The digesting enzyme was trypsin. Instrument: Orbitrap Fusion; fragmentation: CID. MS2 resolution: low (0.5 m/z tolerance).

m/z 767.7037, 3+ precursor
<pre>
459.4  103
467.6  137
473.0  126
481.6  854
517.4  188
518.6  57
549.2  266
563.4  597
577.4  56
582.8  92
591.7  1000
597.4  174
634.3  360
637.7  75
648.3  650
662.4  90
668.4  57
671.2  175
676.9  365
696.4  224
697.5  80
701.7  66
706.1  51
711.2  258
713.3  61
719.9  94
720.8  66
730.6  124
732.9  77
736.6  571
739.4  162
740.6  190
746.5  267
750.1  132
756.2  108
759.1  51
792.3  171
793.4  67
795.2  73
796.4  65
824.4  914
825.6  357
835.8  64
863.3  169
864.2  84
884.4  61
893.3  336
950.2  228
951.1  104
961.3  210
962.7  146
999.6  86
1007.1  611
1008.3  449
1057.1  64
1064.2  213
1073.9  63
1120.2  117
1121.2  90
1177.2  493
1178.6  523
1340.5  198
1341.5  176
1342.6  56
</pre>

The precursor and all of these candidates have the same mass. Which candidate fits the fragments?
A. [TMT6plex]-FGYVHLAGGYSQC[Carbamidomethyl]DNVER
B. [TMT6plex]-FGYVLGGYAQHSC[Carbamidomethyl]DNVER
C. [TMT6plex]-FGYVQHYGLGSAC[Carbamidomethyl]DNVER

C, sequence [TMT6plex]-FGYVQHYGLGSAC[Carbamidomethyl]DNVER.

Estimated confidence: 0.99
Matched peaks:
| m/z | ion |
|---|---|
| 792.3 | y6 |
| 863.3 | y7 +A |
| 950.2 | y8 +S |
| 1007.1 | y9 +G |
| 1120.2 | y10 +L |
| 1177.2 | y11 +G |
| 1340.5 | y12 +Y |
| 671.2 | y12++ |
| 739.4 | y13++ +H |
| 962.7 | y17++ |
| 696.4 | b4 |
| 824.4 | b5 +Q |
| 961.3 | b6 +H |
| 481.6 | b6++ |
| 591.7 | b8++ +YG |
| 648.3 | b9++ +L |
| 719.9 | b11++ +GS |
| 893.3 | b14++ +AC[Carbamidomethyl]D |
| 999.6 | b16++ +NV |
| 1064.2 | b17++ +E |
| 697.5 | b4 13C |
| 793.4 | y6 13C |
| 864.2 | y7 13C |
| 951.1 | y8 13C |
| 1008.3 | y9 13C |
| 1121.2 | y10 13C |
| 1341.5 | y12 13C |